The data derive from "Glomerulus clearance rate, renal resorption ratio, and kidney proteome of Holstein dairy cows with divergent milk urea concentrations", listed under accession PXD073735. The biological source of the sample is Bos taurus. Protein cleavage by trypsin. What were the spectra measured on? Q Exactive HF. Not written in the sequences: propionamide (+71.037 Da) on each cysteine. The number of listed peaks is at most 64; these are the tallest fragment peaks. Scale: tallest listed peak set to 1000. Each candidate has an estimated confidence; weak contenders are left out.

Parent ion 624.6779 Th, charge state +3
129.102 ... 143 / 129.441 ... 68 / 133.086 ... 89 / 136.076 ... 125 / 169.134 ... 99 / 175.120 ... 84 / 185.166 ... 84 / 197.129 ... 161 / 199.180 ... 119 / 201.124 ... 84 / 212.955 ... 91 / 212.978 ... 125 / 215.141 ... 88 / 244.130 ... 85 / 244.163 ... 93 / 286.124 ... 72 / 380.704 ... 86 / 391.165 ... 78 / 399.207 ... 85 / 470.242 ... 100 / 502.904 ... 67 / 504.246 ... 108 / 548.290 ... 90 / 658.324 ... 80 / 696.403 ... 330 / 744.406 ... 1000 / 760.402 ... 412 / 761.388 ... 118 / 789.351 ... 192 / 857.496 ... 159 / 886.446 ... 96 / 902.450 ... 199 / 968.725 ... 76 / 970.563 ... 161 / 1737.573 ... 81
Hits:
1. ITM[+15.9949]AAPGMILLPVLMER [moderate, 75%]
2. ITMAAPGM[+15.9949]ILLPVLMER [very low, 20%]
Measured neutral mass: 1871.012 Da
What each peak is under the best match:
175.12: y1
548.29: y4
744.41: y6
857.50: y7
970.56: y8
215.14: b2
504.25: b5
658.32: b7
789.35: b8
902.45: b9
197.13: b2-H2O
286.12: int PGM
391.17: int TM[+15.9949]AA
399.21: int PGMI